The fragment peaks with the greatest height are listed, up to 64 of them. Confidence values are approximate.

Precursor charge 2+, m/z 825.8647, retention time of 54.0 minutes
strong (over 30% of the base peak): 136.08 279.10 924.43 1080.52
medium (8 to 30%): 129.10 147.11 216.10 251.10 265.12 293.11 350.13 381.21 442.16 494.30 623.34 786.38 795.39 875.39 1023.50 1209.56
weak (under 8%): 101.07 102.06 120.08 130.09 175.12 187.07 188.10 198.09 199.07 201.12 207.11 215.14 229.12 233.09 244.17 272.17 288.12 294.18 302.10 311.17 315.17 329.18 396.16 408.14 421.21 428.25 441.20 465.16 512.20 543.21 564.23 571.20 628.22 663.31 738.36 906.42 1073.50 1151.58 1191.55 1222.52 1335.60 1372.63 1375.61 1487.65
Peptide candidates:
#1 YDYEGVEGDELSFK (confident)
Calculated mass: 1649.7097 Da | Error: +3.1 ppm | Intensity explained: 77% | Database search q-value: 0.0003 | From protein: Protein kinase C and casein kinase substrate in neurons protein 2-like (LOC116306920, A0A6P8J4J8) | Specificity: one end was not made by the enzyme | Stretches of unproven order: none
Ions assigned: 136.08 -> immonium Y; 1080.52 -> y10; 924.43 -> y8; 279.10 -> b2; 795.39 -> y7; 381.21 -> y3; 293.11 -> int YE; 251.10 -> a2; 1209.56 -> y11; 129.10 -> y1-H2O; 442.16 -> b3; 350.13 -> int YEG; 1023.50 -> y9; 265.12 -> int YE-CO; 147.11 -> y1; 623.34 -> y5; 494.30 -> y4; 906.42 -> y8-H2O; 294.18 -> y2; 120.08 -> immonium F; 1372.63 -> y12; 1191.55 -> y11-H2O; 201.12 -> int LS; 229.12 -> int VE; 465.16 -> int DYEG; 408.14 -> int DYE; 571.20 -> b4; 1487.65 -> y13; 187.07 -> int EG; 738.36 -> y6; 130.09 -> y1-NH3; 102.06 -> immonium E; 628.22 -> b5; 302.10 -> int EGD; 543.21 -> a4

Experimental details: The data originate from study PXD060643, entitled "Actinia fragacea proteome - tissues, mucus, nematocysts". The origin of the sample is Actinia fragacea. Recorded for this sample: extract: SDT buffer protein extract, trypsin digest. Protease for the digest: trypsin. Instrument and fragmentation method: Q Exactive HF, HCD.